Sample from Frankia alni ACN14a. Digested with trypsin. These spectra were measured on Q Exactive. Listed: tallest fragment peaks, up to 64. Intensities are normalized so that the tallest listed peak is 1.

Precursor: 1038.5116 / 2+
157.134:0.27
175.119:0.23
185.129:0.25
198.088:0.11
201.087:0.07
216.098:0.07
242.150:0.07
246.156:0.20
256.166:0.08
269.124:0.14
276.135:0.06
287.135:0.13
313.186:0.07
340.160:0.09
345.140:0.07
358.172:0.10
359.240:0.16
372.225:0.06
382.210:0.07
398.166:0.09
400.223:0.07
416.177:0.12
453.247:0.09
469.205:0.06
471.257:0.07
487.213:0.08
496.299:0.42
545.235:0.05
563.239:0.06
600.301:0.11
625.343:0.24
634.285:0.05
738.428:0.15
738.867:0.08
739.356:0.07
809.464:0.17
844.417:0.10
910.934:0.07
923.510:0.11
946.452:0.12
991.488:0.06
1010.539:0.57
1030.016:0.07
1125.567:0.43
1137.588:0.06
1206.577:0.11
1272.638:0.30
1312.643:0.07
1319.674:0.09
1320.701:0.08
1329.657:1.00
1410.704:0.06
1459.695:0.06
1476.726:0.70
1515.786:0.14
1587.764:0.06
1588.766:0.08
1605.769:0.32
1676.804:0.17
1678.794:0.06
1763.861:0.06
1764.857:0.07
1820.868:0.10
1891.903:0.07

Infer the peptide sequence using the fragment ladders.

The precursor m/z of 1038.5116 at charge 2+ translates to a neutral mass of 2075.009 Da.

y series, read from the C-terminus, starting from water plus a proton (19.018):
y1 175.119: +156.101 = R
y2 246.156: +71.037 = A
y3 359.240: +113.084 = L/I
y4 496.299: +137.059 = H
y5 625.343: +129.044 = E
y6 738.428: +113.085 = L/I
y7 809.464: +71.036 = A
y8 923.510: +114.046 = N
y9 1010.539: +87.029 = S
y10 1125.567: +115.028 = D
y11 1272.638: +147.071 = F
y12 1329.657: +57.019 = G
y13 1476.726: +147.069 = F
y14 1605.769: +129.043 = E
y15 1676.804: +71.035 = A
y17 1820.868: +144.064 = a gap that could be G + S
y18 1891.903: +71.035 = A
From the final y ion to the whole peptide (MH+): 184.11 = a gap that could be A + L/I

b series (read from the N-terminus; start 1.007, a proton):
b2 185.129: +184.122 = a gap that could be A + L/I
b3 256.166: +71.037 = A
b4 313.186: +57.020 = G
b5 400.223: +87.037 = S
b6 471.257: +71.034 = A
b7 600.301: +129.044 = E

Combined: [gap 184.122]AGSAEFGFDSNALEHLAR. These steps give only the mass of each gap. Mass does not tell L from I, so L stands for either.

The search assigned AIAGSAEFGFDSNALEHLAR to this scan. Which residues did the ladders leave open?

- AI: calculated 184.121, observed 184.122
Whole peptide: calculated 2075.007 Da, measured 2075.009.

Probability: 0.99
Peaks accounted for:
157.13,a2
175.12,y1
185.13,b2
198.09,int. AGS-H2O
201.09,int. AE
216.10,int. AGS
242.15,int. IAG
246.16,y2
256.17,b3
287.14,int. AGSA
313.19,b4
345.14,int. GSAE
359.24,y3
372.23,a5
382.21,b5-H2O
400.22,b5
453.25,b6-H2O
471.26,b6
496.30,y4
600.30,b7
625.34,y5
738.43,y6
738.87,y13 2+
809.46,y7
910.93,y17 2+
923.51,y8
946.45,y18 2+
1010.54,y9
1125.57,y10
1272.64,y11
1312.64,y12-NH3
1329.66,y12
1459.70,y13-NH3
1476.73,y13
1587.76,y14-H2O
1588.77,y14-H2O isotope
1605.77,y14
1676.80,y15
1820.87,y17
1891.90,y18